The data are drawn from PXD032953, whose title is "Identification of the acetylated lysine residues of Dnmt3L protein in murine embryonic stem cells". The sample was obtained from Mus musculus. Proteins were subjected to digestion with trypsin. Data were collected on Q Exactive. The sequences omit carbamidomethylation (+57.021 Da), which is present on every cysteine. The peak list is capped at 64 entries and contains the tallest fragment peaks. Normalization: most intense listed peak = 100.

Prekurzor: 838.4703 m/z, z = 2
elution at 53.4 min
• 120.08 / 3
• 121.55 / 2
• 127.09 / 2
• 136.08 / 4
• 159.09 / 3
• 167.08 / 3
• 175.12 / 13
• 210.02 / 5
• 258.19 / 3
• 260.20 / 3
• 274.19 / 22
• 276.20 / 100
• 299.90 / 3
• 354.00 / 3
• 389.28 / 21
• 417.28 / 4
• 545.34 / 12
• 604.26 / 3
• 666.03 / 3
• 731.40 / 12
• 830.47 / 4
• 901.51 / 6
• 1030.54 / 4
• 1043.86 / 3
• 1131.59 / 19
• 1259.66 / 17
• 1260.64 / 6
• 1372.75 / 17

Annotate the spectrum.
imm(F) at 120.08 | y1 at 175.12 | y2 at 274.19 | y6 at 731.40 | y7 at 830.47 | y8 at 901.51 | y9 at 1030.54 | y10 at 1131.59 | y11 at 1259.66 | y12 at 1372.75

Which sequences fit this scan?
RFLQTEAVTLQDVR
Confidence: strong, 90%
Close rivals: nothing close

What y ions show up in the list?
y1, y2, y6, y7, y8, y9, y10, y11 and y12.